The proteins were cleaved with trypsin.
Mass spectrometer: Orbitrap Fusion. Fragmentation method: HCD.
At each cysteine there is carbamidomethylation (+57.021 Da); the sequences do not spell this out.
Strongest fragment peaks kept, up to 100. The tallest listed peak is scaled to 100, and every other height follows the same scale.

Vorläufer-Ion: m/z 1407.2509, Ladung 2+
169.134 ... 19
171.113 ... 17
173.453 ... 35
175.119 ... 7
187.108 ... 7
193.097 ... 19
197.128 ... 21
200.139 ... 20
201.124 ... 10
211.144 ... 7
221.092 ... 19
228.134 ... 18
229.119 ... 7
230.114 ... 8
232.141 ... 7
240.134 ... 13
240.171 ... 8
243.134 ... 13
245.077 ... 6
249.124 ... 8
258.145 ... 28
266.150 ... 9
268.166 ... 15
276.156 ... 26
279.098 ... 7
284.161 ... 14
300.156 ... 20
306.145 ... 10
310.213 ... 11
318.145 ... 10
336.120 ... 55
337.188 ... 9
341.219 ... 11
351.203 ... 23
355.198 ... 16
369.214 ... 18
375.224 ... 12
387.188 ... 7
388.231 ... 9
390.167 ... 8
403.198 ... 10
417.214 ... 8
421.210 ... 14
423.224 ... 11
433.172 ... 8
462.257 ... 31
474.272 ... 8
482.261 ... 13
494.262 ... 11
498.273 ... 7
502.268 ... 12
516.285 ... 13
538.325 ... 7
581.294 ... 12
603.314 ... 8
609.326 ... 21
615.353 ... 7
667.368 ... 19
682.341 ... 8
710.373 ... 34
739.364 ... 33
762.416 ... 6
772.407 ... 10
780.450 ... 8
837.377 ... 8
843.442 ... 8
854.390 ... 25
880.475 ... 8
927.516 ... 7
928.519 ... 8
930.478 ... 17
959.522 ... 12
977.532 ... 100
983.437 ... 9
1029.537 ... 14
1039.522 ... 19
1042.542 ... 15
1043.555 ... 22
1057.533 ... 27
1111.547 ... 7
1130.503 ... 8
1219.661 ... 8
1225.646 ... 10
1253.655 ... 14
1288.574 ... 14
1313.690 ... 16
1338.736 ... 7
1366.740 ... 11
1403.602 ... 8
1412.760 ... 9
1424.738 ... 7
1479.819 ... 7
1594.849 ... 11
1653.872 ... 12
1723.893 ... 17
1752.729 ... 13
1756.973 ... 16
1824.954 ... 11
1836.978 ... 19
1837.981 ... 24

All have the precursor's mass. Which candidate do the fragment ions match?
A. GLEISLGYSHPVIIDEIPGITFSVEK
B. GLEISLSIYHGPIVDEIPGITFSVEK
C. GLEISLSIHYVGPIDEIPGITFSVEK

A, GLEISLGYSHPVIIDEIPGITFSVEK. Matching b and y ions: 18 for A, 15 for B and 15 for C.

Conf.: very high
Matched peaks: 171.113 -> b(2), 258.145 -> y(2)-H2O, 268.166 -> IPG internal, 276.156 -> y(2), 300.156 -> b(3), 310.213 -> PVI internal, 369.214 -> PGIT internal, 375.224 -> y(3), 421.210 -> SLGY internal, 462.257 -> y(4), 482.261 -> b(5)-H2O, 516.285 -> PGITF internal, 538.325 -> PVIID internal, 603.314 -> PGITFS internal, 609.326 -> y(5), 667.368 -> PVIIDE internal, 710.373 -> y(6), 880.475 -> y(8), 959.522 -> y(9)-H2O, 977.532 -> y(9), 1029.537 -> a(10), 1039.522 -> b(10)-H2O, 1057.533 -> b(10), 1219.661 -> y(11), 1253.655 -> b(12), 1313.690 -> y(24)-NH3++, 1338.736 -> a(13), 1366.740 -> b(13), 1479.819 -> b(14), 1594.849 -> b(15), 1723.893 -> b(16), 1756.973 -> y(16), 1836.978 -> b(17), 1837.981 -> b(17) isotope